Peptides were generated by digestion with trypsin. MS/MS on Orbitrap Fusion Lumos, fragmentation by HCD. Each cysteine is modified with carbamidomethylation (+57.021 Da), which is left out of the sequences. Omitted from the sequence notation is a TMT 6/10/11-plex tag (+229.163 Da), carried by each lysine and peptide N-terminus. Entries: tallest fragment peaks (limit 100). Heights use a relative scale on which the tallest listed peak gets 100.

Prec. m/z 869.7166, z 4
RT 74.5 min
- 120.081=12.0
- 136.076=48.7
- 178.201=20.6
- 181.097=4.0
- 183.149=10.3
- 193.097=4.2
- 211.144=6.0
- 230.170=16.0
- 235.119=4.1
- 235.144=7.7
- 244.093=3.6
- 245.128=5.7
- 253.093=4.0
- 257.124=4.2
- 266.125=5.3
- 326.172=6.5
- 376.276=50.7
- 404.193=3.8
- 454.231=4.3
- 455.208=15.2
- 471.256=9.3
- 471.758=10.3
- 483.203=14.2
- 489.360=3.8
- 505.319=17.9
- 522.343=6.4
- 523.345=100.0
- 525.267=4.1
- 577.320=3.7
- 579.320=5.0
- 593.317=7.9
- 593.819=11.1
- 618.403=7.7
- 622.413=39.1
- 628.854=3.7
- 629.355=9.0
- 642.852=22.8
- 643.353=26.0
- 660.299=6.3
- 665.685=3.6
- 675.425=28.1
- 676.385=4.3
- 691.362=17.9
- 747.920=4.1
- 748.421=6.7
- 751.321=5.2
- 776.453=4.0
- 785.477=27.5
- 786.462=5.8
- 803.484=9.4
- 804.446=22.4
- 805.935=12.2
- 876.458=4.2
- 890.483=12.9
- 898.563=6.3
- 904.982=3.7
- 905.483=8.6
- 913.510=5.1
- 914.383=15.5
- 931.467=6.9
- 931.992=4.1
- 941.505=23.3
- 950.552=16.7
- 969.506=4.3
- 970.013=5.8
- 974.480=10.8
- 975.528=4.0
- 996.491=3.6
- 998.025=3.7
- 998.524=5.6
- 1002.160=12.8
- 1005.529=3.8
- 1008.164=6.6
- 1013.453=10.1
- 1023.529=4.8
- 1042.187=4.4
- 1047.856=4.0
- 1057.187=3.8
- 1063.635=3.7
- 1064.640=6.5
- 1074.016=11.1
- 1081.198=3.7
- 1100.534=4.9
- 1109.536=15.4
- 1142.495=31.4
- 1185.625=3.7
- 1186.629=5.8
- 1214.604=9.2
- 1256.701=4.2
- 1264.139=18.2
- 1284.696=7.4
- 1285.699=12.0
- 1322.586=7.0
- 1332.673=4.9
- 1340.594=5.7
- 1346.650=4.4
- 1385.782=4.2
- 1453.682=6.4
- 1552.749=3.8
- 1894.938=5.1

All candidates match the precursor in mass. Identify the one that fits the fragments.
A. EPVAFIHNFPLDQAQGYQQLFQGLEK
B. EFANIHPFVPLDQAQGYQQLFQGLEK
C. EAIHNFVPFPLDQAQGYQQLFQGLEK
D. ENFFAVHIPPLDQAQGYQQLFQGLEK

B fits best.

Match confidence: 99%
Assigned peaks:
376.276 → y1
136.076 → Imm-Y
675.425 → y4
785.477 → y5-H2O
643.353 → b9 2+ M+1
941.505 → b6
642.852 → b9 2+
804.446 → b5
691.362 → b4
505.319 → y2
950.552 → y6
230.170 → whole tag
120.081 → Imm-F
593.819 → b8 2+ M+1
471.758 → b6 2+ M+1
803.484 → y5
471.256 → b6 2+
593.317 → b8 2+
618.403 → y3
1284.696 → b9
748.421 → b11 2+ M+1
326.172 → internal-PLD
786.462 → y5-NH3
913.510 → a6
454.231 → internal-PLDQ
1256.701 → a9
257.124 → internal-AQG
747.920 → b11 2+
525.267 → internal-PLDQA
776.453 → a5
1063.635 → y7
904.982 → b14 2+
1185.625 → b8
577.320 → b3